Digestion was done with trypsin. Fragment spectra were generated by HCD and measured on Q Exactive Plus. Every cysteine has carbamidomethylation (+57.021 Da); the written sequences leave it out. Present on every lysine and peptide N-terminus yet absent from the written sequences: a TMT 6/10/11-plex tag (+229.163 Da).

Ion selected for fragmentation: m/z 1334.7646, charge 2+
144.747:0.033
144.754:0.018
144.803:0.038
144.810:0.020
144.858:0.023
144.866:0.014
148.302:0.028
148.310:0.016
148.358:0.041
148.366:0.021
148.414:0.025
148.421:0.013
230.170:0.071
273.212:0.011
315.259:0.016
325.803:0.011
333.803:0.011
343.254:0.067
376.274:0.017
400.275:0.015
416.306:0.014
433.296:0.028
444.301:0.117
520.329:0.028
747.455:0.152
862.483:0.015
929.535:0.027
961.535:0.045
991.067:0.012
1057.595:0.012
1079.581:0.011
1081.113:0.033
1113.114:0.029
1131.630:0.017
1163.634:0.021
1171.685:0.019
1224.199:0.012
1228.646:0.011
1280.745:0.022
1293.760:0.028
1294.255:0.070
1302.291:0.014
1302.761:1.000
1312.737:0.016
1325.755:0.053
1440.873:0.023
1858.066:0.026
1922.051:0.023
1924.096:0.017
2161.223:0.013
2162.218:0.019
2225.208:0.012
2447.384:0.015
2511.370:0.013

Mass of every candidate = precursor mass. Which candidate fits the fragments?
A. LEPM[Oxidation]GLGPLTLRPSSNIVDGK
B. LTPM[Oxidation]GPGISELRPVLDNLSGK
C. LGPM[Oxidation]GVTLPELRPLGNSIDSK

LTPM[Oxidation]GPGISELRPVLDNLSGK, option B. How many b and y ions does each candidate match? 5 for A, 17 for B and 4 for C.

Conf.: high, 99%
Ion assignments: {"tag ion": 230.170, "a(1)": 315.259, "b(1)": 343.254, "y(1)": 376.274, "a(2)": 416.306, "y(2)": 433.296, "b(2)": 444.301, "y(3)": 520.329, "y(5)": 747.455, "y(6)": 862.483, "b(16)^2": 961.535, "y(17)^2": 991.067, "y(19)-CH4SO^2": 1081.113, "y(19)^2": 1113.114, "y(20)-CH4SO^2": 1131.630, "y(20)^2": 1163.634, "y(9)": 1171.685, "b(10)": 1228.646, "prec-CH4SO^2": 1302.761, "prec-H2O^2": 1325.755, "y(11)": 1440.873, "b(16)-CH4SO": 1858.066, "b(16)": 1922.051, "y(16)": 1924.096, "y(19)-CH4SO": 2161.223, "y(19)-CH4SO iso1": 2162.218, "y(19)": 2225.208}